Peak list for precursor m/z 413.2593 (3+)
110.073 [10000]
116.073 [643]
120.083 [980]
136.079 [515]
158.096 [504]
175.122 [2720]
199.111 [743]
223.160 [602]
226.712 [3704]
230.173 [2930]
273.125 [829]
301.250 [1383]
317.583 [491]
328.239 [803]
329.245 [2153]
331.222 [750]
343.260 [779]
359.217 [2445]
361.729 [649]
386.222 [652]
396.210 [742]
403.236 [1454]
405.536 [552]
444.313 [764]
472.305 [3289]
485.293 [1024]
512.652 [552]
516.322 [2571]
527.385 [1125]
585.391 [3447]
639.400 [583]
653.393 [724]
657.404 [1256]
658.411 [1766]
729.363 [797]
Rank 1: [TMT6plex]-EILHLLDR (confidence 0.99)
PTMs: a TMT 6/10/11-plex tag on the N-terminus
Explained intensity: 59%
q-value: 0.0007
Observed mass: 1236.756 Da
Fragment matches:
110.07,imm. H
585.39,b(3)
472.31,b(2)
230.17,cleaved tag
175.12,y(1)
516.32,y(4)
359.22,b(1)
403.24,y(3)
273.13,y(2)-17
444.31,a(2)
331.22,a(1)
361.73,b(4)^2
158.10,y(1)-17

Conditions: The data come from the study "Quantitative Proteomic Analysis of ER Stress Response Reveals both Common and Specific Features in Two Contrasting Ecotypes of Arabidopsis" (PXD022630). The specimen is from Arabidopsis thaliana. Sample conditions: material: whole seedlings. Digestion enzyme: trypsin. Instrument and fragmentation method: Q Exactive, HCD.